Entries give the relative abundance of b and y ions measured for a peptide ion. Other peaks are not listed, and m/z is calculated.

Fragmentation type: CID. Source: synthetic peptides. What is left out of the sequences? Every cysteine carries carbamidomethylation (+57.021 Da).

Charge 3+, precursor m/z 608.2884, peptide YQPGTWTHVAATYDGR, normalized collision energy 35
175.119; 1 = y1
232.140; 1 = y2
255.619; 1 = y4++
292.129; 18 = b2
306.143; 1 = y5++
347.167; 1 = y3
377.180; 1 = y7++
389.182; 1 = b3
446.203; 1 = b4
486.222; 1 = b8++
495.244; 1 = y9++
510.231; 1 = y4
535.756; 1 = b9++
545.767; 1 = y10++
547.251; 1 = b5
571.275; 2 = b10++
611.278; 1 = y5
638.807; 1 = y11++
657.317; 1 = b12++
682.315; 1 = y6
689.331; 1 = y12++
717.842; 1 = y13++
733.330; 1 = b6
738.849; 1 = b13++
753.353; 1 = y7
766.368; 100 = y14++
796.362; 2 = b14++
824.873; 1 = b15++
830.397; 1 = y15++
834.378; 1 = b7
852.421; 1 = y8
971.437; 1 = b8
989.480; 1 = y9
1070.505; 1 = b9
1090.528; 1 = y10
1141.542; 1 = b10
1276.607; 1 = y11

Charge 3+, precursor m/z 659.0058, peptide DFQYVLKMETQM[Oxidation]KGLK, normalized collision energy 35
223.160; 1 = y4++
260.197; 1 = y2
263.103; 7 = b2
317.218; 3 = y3
360.707; 1 = y6++
391.161; 8 = b3
411.231; 8 = y7++
445.313; 2 = y4
513.260; 1 = b8++
541.273; 6 = y9++
554.225; 11 = b4
577.781; 1 = b9++
592.349; 4 = y5
605.320; 14 = y10++
628.305; 3 = b10++
653.293; 2 = b5
661.862; 1 = y11++
692.334; 1 = b11++
711.396; 32 = y12++
720.407; 4 = y6
766.377; 4 = b6
792.928; 100 = y13++
821.455; 5 = y7
856.957; 58 = y14++
858.410; 24 = b14++
894.472; 1 = b7
914.952; 4 = b15++
930.492; 1 = y15++
950.498; 3 = y8
1025.512; 2 = b8
1081.538; 3 = y9
1154.555; 3 = b9
1209.633; 1 = y10
1255.603; 1 = b10
1322.717; 1 = y11
1383.661; 1 = b11
1421.786; 1 = y12
1530.697; 1 = b12

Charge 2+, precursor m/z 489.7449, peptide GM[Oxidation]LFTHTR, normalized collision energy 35
175.119; 18 = y1
205.064; 40 = b2
257.640; 2 = y4++
276.167; 26 = y2
318.148; 35 = b3
331.174; 6 = y5++
352.165; 4 = b6++
387.716; 56 = y6++
413.226; 40 = y3
461.234; 84 = y7++
465.217; 15 = b4
514.273; 83 = y4
566.264; 22 = b5
661.342; 100 = y5
703.323; 20 = b6
774.426; 79 = y6
804.371; 11 = b7

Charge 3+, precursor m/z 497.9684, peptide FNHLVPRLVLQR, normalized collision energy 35
175.119; 4 = y1
200.092; 1 = b3++
208.634; 1 = y3++
258.169; 1 = y4++
262.119; 12 = b2
303.178; 1 = y2
306.169; 1 = b5++
392.761; 3 = y6++
399.178; 19 = b3
416.262; 3 = y3
432.746; 4 = b7++
441.288; 38 = y7++
489.288; 5 = b8++
490.822; 55 = y8++
512.262; 7 = b4
515.330; 2 = y4
538.822; 3 = b9++
547.364; 88 = y9++
595.364; 3 = b10++
611.330; 10 = b5
615.893; 100 = y10++
628.414; 4 = y5
659.393; 2 = b11++
672.915; 9 = y11++
708.383; 1 = b6
784.515; 1 = y6
864.484; 1 = b7
881.568; 1 = y7
980.636; 1 = y8
1076.636; 1 = b9
1189.720; 1 = b10

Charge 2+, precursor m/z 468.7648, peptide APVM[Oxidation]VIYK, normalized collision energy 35
147.113; 2 = y1
169.097; 4 = b2
268.166; 2 = b3
310.176; 8 = y2
335.186; 1 = y5++
384.720; 6 = y6++
415.201; 2 = b4
423.260; 3 = y3
433.246; 100 = y7++
514.269; 2 = b5
522.329; 4 = y4
627.353; 7 = b6
669.364; 11 = y5
768.432; 19 = y6
790.417; 6 = b7
865.485; 3 = y7

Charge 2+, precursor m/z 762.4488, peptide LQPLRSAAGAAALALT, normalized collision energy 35
233.150; 2 = y2
242.150; 3 = b2
304.187; 1 = y3
339.203; 1 = b3
417.271; 5 = y4
419.251; 1 = b8++
452.287; 2 = b4
483.280; 1 = b10++
488.308; 5 = y5
518.799; 6 = b11++
554.317; 25 = b12++
559.345; 7 = y6
593.351; 2 = y13++
608.388; 5 = b5
610.859; 56 = b13++
630.382; 5 = y7
641.878; 38 = y14++
646.378; 100 = b14++
687.404; 11 = y8
695.420; 5 = b6
702.920; 76 = b15++
705.907; 12 = y15++
766.457; 2 = b7
829.478; 1 = y10
837.494; 15 = b8
894.516; 3 = b9
916.510; 2 = y11
965.553; 18 = b10
1036.590; 15 = b11
1072.611; 2 = y12
1107.627; 12 = b12
1185.695; 1 = y13
1220.711; 12 = b13
1282.748; 14 = y14
1291.748; 9 = b14
1404.832; 1 = b15

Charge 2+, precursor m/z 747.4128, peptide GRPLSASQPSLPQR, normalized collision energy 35
214.130; 3 = b2
303.178; 1 = y2
311.183; 1 = b3
335.188; 1 = b7++
399.217; 1 = b8++
400.230; 17 = y3
413.233; 1 = y7++
424.267; 2 = b4
447.743; 1 = b9++
492.267; 1 = y9++
511.299; 2 = b5
513.314; 13 = y4
582.336; 7 = b6
592.325; 1 = y11++
600.346; 4 = y5
640.852; 14 = y12++
660.357; 2 = b13++
669.368; 6 = b7
697.399; 49 = y6
718.902; 6 = y13++
797.426; 23 = b8
825.458; 7 = y7
894.479; 3 = b9
912.490; 22 = y8
981.511; 8 = b10
983.527; 16 = y9
1070.559; 24 = y10
1094.595; 47 = b11
1183.643; 3 = y11
1191.648; 1 = b12
1280.696; 100 = y12
1319.707; 15 = b13

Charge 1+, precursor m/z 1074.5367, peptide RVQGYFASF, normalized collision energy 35
384.235; 3 = b3
441.257; 6 = b4
471.224; 2 = y4
604.320; 6 = b5
634.287; 3 = y5
691.309; 1 = y6
751.389; 14 = b6
819.367; 3 = y7
822.426; 19 = b7
909.458; 100 = b8
918.436; 3 = y8